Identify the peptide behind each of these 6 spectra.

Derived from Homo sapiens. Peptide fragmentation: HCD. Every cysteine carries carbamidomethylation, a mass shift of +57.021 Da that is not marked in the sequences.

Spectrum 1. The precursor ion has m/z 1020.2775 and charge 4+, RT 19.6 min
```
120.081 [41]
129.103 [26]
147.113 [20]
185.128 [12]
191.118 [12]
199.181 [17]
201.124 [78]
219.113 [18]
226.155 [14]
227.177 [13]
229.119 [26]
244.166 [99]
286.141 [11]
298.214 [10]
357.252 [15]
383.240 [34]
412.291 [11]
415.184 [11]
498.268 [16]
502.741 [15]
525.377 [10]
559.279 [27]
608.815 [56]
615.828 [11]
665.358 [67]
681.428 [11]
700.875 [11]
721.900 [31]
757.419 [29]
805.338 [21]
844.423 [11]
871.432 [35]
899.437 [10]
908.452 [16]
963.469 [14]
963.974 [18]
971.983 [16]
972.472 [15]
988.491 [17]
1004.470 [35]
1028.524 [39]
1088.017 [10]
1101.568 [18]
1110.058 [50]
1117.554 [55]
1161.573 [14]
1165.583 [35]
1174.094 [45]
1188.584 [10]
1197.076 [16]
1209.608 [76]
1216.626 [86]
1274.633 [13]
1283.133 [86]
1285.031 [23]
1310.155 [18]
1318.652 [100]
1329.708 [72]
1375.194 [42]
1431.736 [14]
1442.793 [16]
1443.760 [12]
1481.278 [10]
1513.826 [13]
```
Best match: DLGEENFKALVLIAFAQYLQQCPFEDHVKLVNEVT (90%)
PTMs: only the fixed ones
Cleavages seen: 14 of 34
Species: Homo sapiens
Identified fragments:
| m/z | ion |
|---|---|
| 1318.652 | y22^2 |
| 1283.133 | y21^2 |
| 1216.626 | b11 |
| 201.124 | a2 |
| 1209.608 | y20^2 |
| 1329.708 | b12 |
| 665.358 | b12^2 |
| 608.815 | b11^2 |
| 1117.554 | b10 |
| 1110.058 | y18^2 |
| 1375.194 | y23^2 |
| 120.081 | imm. F |
| 1028.524 | y17^2 |
| 1004.470 | b9 |
| 721.900 | b13^2 |
| 757.419 | b14^2 |
| 559.279 | b10^2 |
| 229.119 | b2 |
| 805.338 | b7 |
| 219.113 | int. AF |
| 963.974 | y16-17^2 M+1 |
| 199.181 | int. LI-28 |
| 971.983 | y16^2 |
| 1442.793 | b13 |
| 502.741 | b9^2 |
| 1431.736 | y24^2 |
| 963.469 | y16-17^2 |
| 1513.826 | b14 |
| 1274.633 | y21-17^2 |
| 227.177 | int. LI |
| 191.118 | int. AF-28 |
| 185.128 | int. AL |
| 412.291 | int. KALV |
| 415.184 | b4 |
| 286.141 | b3 |
| 298.214 | int. LIA |
| 899.437 | y15-17^2 |
| 1481.278 | y25^2 |

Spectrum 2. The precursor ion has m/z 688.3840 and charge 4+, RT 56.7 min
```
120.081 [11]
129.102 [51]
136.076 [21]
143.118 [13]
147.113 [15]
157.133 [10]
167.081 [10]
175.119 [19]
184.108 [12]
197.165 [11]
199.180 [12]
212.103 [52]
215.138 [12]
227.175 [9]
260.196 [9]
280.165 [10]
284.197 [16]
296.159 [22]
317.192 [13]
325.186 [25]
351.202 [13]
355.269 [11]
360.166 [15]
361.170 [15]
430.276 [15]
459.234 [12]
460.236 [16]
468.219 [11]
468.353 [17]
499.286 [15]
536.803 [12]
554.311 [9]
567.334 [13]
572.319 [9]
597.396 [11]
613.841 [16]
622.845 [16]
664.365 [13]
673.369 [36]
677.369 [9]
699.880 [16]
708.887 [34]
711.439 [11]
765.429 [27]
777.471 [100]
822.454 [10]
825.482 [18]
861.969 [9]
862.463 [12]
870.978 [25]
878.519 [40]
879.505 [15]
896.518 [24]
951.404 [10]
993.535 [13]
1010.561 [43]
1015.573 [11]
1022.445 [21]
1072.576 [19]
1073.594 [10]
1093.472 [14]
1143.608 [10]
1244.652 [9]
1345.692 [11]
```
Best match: KLLLENNANPNLATTAGHTPLHIAAR (99%)
PTMs: none
Cleavages seen: 21 of 25
Species: Homo sapiens
Identified fragments:
| m/z | ion |
|---|---|
| 777.471 | y7 |
| 212.103 | int. NP |
| 1010.561 | b9 |
| 878.519 | y8 |
| 673.369 | y13^2 |
| 708.887 | y14^2 |
| 765.429 | y15^2 |
| 325.186 | int. PNL |
| 870.978 | y17^2 |
| 896.518 | b8 |
| 175.119 | y1 |
| 825.482 | b7 |
| 468.353 | b4 |
| 622.845 | y12^2 |
| 613.841 | y12-18^2 |
| 699.880 | y14-18^2 |
| 499.286 | y9-18^2 |
| 430.276 | y4 |
| 664.365 | y13-18^2 |
| 993.535 | b9-17 |
| 317.192 | y3 |
| 567.334 | y5 |
| 536.803 | y10^2 |
| 184.108 | int. NP-28 |
| 862.463 | y17-17^2 |
| 199.180 | int. LL-28 |
| 597.396 | b5 |
| 1015.573 | y9 |
| 711.439 | b6 |
| 355.269 | b3 |
| 822.454 | y16^2 |
| 227.175 | int. LL |
| 572.319 | y11^2 |
| 861.969 | y17-18^2 |
| 554.311 | b10^2 |

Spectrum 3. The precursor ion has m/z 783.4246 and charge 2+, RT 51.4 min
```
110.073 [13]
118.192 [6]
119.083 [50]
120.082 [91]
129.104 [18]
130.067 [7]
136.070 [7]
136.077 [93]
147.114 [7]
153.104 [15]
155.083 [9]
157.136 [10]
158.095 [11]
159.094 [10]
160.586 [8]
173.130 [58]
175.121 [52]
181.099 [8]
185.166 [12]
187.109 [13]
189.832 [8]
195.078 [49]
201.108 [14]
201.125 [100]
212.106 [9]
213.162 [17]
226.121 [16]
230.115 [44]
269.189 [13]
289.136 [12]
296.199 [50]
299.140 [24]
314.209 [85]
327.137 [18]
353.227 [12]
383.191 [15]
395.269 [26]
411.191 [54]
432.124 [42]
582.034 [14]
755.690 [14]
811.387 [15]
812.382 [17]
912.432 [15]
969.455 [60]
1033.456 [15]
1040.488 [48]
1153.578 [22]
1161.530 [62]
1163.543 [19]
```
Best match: SLLVLAGTSYAWER (99%)
PTMs: none
Cleavages seen: 8 of 13
Species: Homo sapiens
Identified fragments:
| m/z | ion |
|---|---|
| 201.125 | b2 |
| 136.077 | imm. Y |
| 314.209 | b3 |
| 969.455 | y8 |
| 173.130 | a2 |
| 175.121 | y1 |
| 296.199 | b3-18 |
| 1040.488 | y9 |
| 230.115 | int. AGT |
| 395.269 | b4-18 |
| 1153.578 | y10 |
| 213.162 | int. LV |
| 912.432 | y7 |
| 811.387 | y6 |
| 185.166 | int. LV-28 |
| 158.095 | y1-17 |
| 159.094 | imm. W |
| 212.106 | int. AGT-18 |

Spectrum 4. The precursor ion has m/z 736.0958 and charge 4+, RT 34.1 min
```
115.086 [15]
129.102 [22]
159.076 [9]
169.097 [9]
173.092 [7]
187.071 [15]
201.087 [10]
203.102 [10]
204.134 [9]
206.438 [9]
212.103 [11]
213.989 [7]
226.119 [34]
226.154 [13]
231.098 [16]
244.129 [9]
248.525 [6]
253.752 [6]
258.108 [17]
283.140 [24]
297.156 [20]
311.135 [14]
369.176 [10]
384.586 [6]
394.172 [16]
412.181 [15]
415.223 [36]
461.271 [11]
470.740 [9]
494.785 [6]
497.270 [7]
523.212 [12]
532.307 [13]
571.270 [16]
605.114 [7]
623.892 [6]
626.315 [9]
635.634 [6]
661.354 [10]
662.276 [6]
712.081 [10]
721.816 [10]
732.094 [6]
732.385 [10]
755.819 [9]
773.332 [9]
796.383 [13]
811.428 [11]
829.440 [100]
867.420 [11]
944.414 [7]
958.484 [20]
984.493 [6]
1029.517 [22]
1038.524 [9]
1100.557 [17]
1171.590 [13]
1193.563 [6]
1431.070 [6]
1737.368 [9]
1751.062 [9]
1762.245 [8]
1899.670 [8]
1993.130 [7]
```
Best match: EGAATEEEGTPKESEPQAAAEPAEAKEGK (90%)
PTMs: none
Cleavages seen: 13 of 28
Species: Homo sapiens
Identified fragments:
| m/z | ion |
|---|---|
| 829.440 | y8 |
| 415.223 | y8^2 |
| 226.119 | int. PQ |
| 1029.517 | y10 |
| 129.102 | y1-18 |
| 958.484 | y9 |
| 297.156 | int. PQA |
| 258.108 | b3 |
| 1100.557 | y11 |
| 231.098 | int. TE |
| 571.270 | int. PKESE |
| 412.181 | b5-18 |
| 187.071 | b2 |
| 311.135 | b4-18 |
| 532.307 | y5 |
| 1171.590 | y12 |
| 226.154 | int. PK |
| 811.428 | y8-18 |
| 461.271 | y4 |
| 369.176 | int. AAEP |
| 201.087 | int. AE |
| 661.354 | y6 |
| 203.102 | int. TE-28 |
| 732.385 | y7 |
| 244.129 | int. AAT |
| 626.315 | int. PAEAKE |
| 773.332 | b15^2 |
| 159.076 | a2 |
| 204.134 | y2 |
| 169.097 | int. PA |
| 470.740 | y9-18^2 |
| 173.092 | int. AT |
| 497.270 | int. PAEAK |

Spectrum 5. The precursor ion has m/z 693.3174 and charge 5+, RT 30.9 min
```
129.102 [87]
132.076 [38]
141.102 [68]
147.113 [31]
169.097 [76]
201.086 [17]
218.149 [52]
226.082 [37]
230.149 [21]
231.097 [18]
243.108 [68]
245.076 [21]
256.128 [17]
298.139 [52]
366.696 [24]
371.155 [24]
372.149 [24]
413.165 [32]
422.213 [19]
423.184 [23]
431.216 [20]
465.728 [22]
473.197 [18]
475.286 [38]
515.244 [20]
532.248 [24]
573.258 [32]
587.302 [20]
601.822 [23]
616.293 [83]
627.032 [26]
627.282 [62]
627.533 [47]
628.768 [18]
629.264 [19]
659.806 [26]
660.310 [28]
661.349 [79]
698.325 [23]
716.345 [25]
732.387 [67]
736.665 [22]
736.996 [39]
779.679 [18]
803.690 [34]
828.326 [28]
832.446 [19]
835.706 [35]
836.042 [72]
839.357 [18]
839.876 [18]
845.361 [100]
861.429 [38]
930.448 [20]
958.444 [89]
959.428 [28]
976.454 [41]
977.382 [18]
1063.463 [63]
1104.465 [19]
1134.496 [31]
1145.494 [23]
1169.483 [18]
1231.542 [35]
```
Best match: NQETKEDLPAEN[Deamidated]GETKTEESPASDEAGEKEAK (95%)
PTMs: deamidation on N12
Cleavages seen: 18 of 31
Species: Homo sapiens
Identified fragments:
| m/z | ion |
|---|---|
| 845.361 | b7 |
| 958.444 | b8 |
| 129.102 | y1-18 |
| 616.293 | y12^2 |
| 661.349 | y6 |
| 169.097 | int. PA |
| 836.042 | y24^3 M+1 |
| 243.108 | b2 |
| 141.102 | int. PA-28 |
| 732.387 | y7 |
| 218.149 | y2 |
| 298.139 | int. PAE |
| 976.454 | y9 |
| 736.996 | y21^3 M+1 |
| 475.286 | y4 |
| 861.429 | y8 |
| 226.082 | b2-17 |
| 835.706 | y24^3 |
| 413.165 | int. PAEN[Deamidated] |
| 147.113 | y1 |
| 959.428 | y9-17 |
| 660.310 | y13^2 M+1 |
| 659.806 | y13^2 |
| 366.696 | y7^2 |
| 372.149 | b3 |
| 371.155 | int. PASD |
| 532.248 | y10^2 |
| 423.184 | b7^2 |
| 698.325 | y20^3 |
| 736.665 | y21^3 |
| 230.149 | int. TK |
| 245.076 | int. ED |
| 431.216 | y8^2 |
| 587.302 | y5-17 |
| 930.448 | a8 |
| 422.213 | y8-18^2 |
| 473.197 | b4 |
| 231.097 | int. ET |
| 779.679 | y22^3 |
| 201.086 | int. AE |
| 256.128 | int. SPA |

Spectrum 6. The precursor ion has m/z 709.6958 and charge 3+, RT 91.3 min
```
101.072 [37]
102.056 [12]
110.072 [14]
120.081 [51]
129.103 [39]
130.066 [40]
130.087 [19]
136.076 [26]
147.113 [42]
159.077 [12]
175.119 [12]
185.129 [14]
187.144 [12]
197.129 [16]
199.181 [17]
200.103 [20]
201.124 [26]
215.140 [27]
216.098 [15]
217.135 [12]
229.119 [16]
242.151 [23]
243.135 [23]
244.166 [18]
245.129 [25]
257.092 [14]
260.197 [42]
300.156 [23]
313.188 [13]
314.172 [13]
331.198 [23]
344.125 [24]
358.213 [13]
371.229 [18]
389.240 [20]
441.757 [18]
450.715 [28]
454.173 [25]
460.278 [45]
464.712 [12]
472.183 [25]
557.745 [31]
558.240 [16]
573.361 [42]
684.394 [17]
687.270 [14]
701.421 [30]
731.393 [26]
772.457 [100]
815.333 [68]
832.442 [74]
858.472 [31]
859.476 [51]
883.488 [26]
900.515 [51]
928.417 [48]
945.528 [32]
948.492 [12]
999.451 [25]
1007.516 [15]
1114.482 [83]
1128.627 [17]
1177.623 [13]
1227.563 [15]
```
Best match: ASDFHEQIADLQAQIAELK (99%)
PTMs: none
Cleavages seen: 14 of 18
Species: Homo sapiens
Identified fragments:
| m/z | ion |
|---|---|
| 772.457 | y7 |
| 1114.482 | b10 |
| 815.333 | b7 |
| 120.081 | imm. F |
| 900.515 | y8 |
| 928.417 | b8 |
| 460.278 | y4 |
| 573.361 | y5 |
| 147.113 | y1 |
| 260.197 | y2 |
| 129.103 | y1-18 |
| 101.072 | imm. Q |
| 557.745 | b10^2 |
| 701.421 | y6 |
| 215.140 | int. EL-28 |
| 883.488 | y8-17 |
| 201.124 | int. DL-28 |
| 999.451 | b9 |
| 300.156 | int. IAD |
| 242.151 | int. QI |
| 243.135 | int. EL |
| 200.103 | int. QA |
| 389.240 | y3 |
| 130.087 | y1-17 |
| 371.229 | y3-18 |
| 441.757 | y8-18^2 |
| 684.394 | y6-17 |
| 1128.627 | y10 |
| 229.119 | int. DL |
| 1227.563 | b11 |
| 687.270 | b6 |
| 110.072 | imm. H |
| 185.129 | int. IA |
| 314.172 | int. IAE |
| 313.188 | int. QIA |
| 159.077 | b2 |
| 464.712 | b8^2 |
| 102.056 | imm. E |